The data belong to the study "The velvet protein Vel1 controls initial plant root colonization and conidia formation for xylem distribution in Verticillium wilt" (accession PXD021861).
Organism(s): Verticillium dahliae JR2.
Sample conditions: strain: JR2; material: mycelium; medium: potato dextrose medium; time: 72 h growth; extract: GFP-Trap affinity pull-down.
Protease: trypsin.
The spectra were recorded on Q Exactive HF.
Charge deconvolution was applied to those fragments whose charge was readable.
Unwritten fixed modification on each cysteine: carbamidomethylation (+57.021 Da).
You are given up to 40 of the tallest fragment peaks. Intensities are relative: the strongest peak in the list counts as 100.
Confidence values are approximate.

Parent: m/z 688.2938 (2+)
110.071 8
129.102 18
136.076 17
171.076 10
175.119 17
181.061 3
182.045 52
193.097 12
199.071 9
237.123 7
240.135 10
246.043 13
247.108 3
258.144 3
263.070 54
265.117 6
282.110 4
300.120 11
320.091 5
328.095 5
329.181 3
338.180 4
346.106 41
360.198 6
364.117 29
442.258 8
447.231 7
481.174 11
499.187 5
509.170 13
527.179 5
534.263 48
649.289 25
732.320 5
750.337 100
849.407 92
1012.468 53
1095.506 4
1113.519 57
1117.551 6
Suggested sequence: DM[Oxidation]TYVTDSSGQR
Confidence in the match: confident, 99%
PTMs: oxidation on M2
Theoretical neutral mass: 1374.5722 Da
Intensity explained: 78%
Cleavages seen: 9 of 11
Annotated peaks: 750.337 [y7]; 849.407 [y8]; 1113.519 [y10]; 263.070 [b2]; 1012.468 [y9]; 534.263 [y5]; 346.106 [b3-18]; 364.117 [b3]; 649.289 [y6]; 175.119 [y1]; 136.076 [Imm-Y]; 509.170 [b4-18]; 300.120 [b3-64]; 199.071 [b2-64]; 447.231 [y4]; 237.123 [int TY-28]; 265.117 [int TY]; 360.198 [y3]; 527.179 [b4]; 499.187 [a4]; 732.320 [y7-18]; 1095.506 [y10-18]; 247.108 [int TY-18]